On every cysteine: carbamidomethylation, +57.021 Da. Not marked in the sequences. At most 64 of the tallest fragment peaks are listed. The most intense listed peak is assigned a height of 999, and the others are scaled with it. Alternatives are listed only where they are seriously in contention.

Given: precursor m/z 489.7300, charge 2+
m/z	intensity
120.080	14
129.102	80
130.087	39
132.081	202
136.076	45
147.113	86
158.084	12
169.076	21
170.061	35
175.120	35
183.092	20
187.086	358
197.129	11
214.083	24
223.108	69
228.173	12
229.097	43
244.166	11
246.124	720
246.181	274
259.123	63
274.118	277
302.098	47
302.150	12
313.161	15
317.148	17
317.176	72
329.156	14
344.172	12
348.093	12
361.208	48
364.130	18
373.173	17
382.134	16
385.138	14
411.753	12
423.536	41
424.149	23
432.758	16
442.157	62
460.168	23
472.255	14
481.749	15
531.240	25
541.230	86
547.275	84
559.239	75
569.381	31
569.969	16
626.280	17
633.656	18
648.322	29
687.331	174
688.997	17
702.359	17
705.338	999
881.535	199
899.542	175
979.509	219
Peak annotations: y1 +K 147.113, y2 +V 246.181, y3 +D 361.208, y5 +GE 547.275, y6 +T 648.322, y7 +G 705.338, b2 +SW 274.118, y1-H2O 129.102, y1-NH3 130.087, y2-H2O 228.173, y7-H2O 687.331, y7-H2O++ 344.172, a2 246.124, GED internal 302.098
Possible identities:
#1 SWGTGEDVK [99%]
Precursor mass error: +0.0 ppm | Share of listed intensity explained: 56% | Bonds covered: 6 of 8 | Precursor neutral mass: 977.445 Da | Stretches of unproven order: S1-W2, G5-E6

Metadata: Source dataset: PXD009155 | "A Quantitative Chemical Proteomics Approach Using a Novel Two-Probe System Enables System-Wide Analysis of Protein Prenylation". Organisms in this study: Homo sapiens and Mus musculus. Protease used: trypsin. The experiment used Q Exactive as its mass spectrometer.